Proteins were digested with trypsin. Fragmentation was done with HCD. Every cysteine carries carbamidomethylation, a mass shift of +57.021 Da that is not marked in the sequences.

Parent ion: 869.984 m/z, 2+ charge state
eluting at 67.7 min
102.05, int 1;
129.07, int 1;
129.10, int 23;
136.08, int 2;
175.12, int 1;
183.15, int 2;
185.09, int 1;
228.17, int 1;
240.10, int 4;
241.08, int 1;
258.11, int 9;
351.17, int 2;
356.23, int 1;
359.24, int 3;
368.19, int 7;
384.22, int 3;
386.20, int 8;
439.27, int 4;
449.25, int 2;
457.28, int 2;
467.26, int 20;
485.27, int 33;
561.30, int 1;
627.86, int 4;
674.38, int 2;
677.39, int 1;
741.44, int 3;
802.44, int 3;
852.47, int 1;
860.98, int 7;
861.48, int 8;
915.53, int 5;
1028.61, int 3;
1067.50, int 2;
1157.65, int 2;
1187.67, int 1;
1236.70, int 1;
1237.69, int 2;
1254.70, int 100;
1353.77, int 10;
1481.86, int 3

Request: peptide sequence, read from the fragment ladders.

Precursor neutral mass is 1737.953 Da (m/z 869.984, charge state 2+).

The y series goes from the C-terminus, and its starting value is water plus a proton (19.018):
y1 175.12: +156.10 = R
y3 359.24: +184.12 = perhaps A + L/I (order unknown)
y5 561.30: +202.06 = perhaps A + M, or D + S (order unknown)
y6 674.38: +113.08 = L/I
y7 802.44: +128.06 = Q
y8 915.53: +113.09 = L/I
y9 1028.61: +113.08 = L/I
y10 1157.65: +129.04 = E
y11 1254.70: +97.05 = P
y12 1353.77: +99.07 = V
y13 1481.86: +128.09 = K
Difference between MH+ and the last y ion: 257.10 = perhaps A + W, or C(+57.02) + P, or E + Q (order unknown)

b series, N-terminal end first, starting from the mass of a proton (1.007):
b2 258.11: +257.10 = perhaps A + W, or C(+57.02) + P, or E + Q (order unknown)
b3 386.20: +128.09 = K
b4 485.27: +99.07 = V

So far the sequence reads <gap 257.10>KVPELLQL<gap 202.06><gap 184.12>R, with masses in place of the unread parts. L is written for L/I.

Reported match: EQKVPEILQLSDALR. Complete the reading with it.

257.10: EQ, 257.101 by calculation
202.06: SD, 202.059 by calculation
184.12: AL, 184.121 by calculation
Total: 1737.962 Da calculated, 1737.953 Da from the precursor.

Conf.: 0.99
Peaks accounted for:
a1+	102.05
y1+	175.12
int KV	228.17
b2-H2O+	240.10
b2-NH3+	241.08
b2+	258.11
int QKV	356.23
y3+	359.24
b3-H2O+	368.19
b3+	386.20
a4+	457.28
b4-H2O+	467.26
b4+	485.27
y5+	561.30
y11++	627.86
y6+	674.38
y12++	677.39
y13++	741.44
y7+	802.44
prec-H2O++	860.98
prec-NH3++	861.48
y8+	915.53
y9+	1028.61
y10+	1157.65
y11-H2O+	1236.70
y11-NH3+	1237.69
y11+	1254.70
y12+	1353.77
y13+	1481.86